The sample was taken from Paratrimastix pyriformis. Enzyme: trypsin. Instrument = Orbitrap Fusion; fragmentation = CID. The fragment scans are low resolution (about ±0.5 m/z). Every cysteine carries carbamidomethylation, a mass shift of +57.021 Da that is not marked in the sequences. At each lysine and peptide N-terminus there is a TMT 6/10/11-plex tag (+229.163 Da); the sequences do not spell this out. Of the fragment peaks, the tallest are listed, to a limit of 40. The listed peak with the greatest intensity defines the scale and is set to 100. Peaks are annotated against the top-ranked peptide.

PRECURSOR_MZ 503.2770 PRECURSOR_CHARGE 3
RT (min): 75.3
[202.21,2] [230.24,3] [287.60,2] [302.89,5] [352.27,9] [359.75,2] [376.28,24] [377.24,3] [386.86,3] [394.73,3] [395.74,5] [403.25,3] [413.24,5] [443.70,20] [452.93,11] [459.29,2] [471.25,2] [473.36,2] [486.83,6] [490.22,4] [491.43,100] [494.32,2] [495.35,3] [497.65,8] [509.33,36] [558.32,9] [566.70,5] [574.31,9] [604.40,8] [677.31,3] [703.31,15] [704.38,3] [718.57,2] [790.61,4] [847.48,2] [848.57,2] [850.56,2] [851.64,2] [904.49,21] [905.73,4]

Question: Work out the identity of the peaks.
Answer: y1 = 376.28; y2 = 491.43; y3 = 604.40; y3 2+ = 302.89; y4 = 718.57; y4 2+ = 359.75; y5 2+ = 403.25; b3 = 574.31; b4 = 703.31; b4 2+ = 352.27; b5 = 790.61; b5 2+ = 395.74; b6 = 904.49; b6 2+ = 452.93; b7 2+ = 509.33; y2-H2O = 473.36; b5-H2O 2+ = 386.86; b6-H2O 2+ = 443.70; parent-H2O 3+ = 497.65; y1 isotope = 377.24; b4 isotope = 704.38

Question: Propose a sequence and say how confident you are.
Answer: NVMESNIDK, 0.99